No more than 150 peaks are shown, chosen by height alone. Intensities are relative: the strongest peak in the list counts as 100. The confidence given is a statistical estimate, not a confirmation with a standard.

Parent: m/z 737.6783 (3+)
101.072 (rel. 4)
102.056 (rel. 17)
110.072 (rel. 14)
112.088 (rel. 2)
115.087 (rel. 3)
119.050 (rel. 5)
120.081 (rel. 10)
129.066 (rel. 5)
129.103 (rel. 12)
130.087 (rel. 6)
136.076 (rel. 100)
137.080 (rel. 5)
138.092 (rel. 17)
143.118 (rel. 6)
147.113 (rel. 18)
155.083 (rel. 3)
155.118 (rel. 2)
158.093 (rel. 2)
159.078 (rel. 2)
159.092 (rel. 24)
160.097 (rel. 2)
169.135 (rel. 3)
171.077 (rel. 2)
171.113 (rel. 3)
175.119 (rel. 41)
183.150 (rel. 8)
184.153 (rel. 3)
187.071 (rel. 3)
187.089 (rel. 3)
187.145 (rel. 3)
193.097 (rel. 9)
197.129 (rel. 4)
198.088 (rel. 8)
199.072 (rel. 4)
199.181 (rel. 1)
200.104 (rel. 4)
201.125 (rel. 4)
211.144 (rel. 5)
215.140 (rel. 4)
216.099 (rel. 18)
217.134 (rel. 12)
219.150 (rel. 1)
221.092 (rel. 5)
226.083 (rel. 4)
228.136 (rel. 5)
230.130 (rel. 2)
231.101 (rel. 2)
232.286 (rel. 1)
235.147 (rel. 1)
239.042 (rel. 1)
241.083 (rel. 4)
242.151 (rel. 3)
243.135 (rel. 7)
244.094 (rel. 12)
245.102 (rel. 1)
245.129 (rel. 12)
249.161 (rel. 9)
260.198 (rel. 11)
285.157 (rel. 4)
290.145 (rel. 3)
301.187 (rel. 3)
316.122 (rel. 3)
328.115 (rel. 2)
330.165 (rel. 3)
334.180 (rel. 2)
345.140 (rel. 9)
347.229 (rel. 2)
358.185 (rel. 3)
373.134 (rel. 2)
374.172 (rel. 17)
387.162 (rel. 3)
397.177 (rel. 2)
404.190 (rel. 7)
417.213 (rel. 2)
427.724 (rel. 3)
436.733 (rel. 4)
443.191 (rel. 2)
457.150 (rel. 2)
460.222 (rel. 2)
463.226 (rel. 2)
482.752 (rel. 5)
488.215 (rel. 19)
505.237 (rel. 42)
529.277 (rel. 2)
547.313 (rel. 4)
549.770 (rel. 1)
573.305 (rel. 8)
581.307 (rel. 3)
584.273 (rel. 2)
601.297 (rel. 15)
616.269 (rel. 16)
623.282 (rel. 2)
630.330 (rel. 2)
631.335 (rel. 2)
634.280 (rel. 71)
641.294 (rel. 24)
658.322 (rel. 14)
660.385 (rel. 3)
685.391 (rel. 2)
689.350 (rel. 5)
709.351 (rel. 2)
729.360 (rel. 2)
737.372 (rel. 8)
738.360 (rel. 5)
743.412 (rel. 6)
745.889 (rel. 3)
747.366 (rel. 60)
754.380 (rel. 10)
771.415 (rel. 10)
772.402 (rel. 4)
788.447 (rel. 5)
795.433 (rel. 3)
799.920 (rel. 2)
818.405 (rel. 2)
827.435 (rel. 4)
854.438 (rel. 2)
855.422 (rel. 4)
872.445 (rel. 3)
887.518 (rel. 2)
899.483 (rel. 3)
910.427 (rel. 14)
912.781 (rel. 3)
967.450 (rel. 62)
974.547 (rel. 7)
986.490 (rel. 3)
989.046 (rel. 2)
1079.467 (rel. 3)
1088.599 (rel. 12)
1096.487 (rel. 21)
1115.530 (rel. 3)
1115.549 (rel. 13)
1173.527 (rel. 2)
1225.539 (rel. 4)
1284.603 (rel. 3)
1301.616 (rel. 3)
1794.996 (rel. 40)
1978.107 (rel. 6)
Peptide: PFENLGITNEEGYIETNDR, probability 0.99
Elemental formula: C95H143N25O36
Monoisotopic mass: 2210.0128 Da
Precursor error: +0.1 ppm
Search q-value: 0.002
Taxon: Bacillus subtilis
Ions assigned: imm E (102.056); imm R-NH3 (112.088); imm F (120.081); imm Y (136.076); imm Y+i (137.080); int LG-CO (143.118); y1-NH3 (158.093); int EG-CO (159.078); int LG (171.113); y1 (175.119); int EG (187.071); int IT-CO (187.145); int GY-CO (193.097); int IT-H2O (197.129); int TN-H2O (198.088); int IT (215.140); int TN (216.099); a2 (217.134); int GY (221.092); int EN-H2O (226.083); int NL (228.136); int IE (243.135); int EN (244.094); b2 (245.129); int NLG (285.157); y2 (290.145); int TNE (345.140); int NEE (373.134); b3 (374.172); y3-NH3 (387.162); y3 (404.190); a4 (460.222); b4 (488.215); y4 (505.237); a5 (573.305); b5-NH3 (584.273); b5 (601.297); y5-H2O (616.269); a6 (630.330); y5 (634.280); b6-NH3 (641.294); b6 (658.322); y6-H2O (729.360); a7 (743.412); y6 (747.366); b7-NH3 (754.380); b7 (771.415); b8-H2O (854.438); b8-NH3 (855.422); b8 (872.445); y7 (910.427); y8 (967.450); b9 (986.490); y9-NH3 (1079.467); y9 (1096.487); b10 (1115.530); y10 (1225.539); b12 (1301.616)

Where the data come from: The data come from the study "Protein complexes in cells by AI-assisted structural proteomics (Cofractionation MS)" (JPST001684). This sample is of Bacillus subtilis subsp. subtilis str. 168 origin. The sample: strain: 168. Digest: trypsin. Analysis was carried out on Q Exactive.